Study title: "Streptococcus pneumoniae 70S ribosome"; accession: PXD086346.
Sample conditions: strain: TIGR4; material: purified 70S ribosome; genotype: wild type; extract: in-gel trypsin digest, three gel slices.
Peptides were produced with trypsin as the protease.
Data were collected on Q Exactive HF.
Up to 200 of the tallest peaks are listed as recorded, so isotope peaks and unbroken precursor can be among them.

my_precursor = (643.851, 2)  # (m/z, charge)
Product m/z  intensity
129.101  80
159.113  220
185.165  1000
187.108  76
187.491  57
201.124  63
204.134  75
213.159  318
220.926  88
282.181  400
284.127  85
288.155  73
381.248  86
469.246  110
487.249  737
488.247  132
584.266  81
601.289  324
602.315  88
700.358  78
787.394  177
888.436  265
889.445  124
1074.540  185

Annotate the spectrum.
204.13 [y2 +GK]; 487.25 [y5 +PGE]; 601.29 [y6 +N]; 700.36 [y7 +V]; 787.39 [y8 +S]; 888.44 [y9 +T]; 1074.54 [y11 +SV]; 213.16 [b2 +VI]; 129.10 [y1-H2O]; 187.11 [y2-NH3]; 469.25 [y5-H2O]; 584.27 [y6-NH3]; 282.18 [b3-H2O]; 381.25 [b4-H2O]; 185.17 [a2]; 201.12 [internal-IS]; 288.16 [internal-SVT]; 889.45 [y9 isotope]

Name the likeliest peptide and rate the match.
1. VISVTSVNPGEGK - secure

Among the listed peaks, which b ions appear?
b2.

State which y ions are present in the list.
y2, y5, y6, y7, y8, y9 and y11.

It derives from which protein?
Tyrosine-protein kinase CpsD (cpsD, Q9AHD2), residues 37 to 49.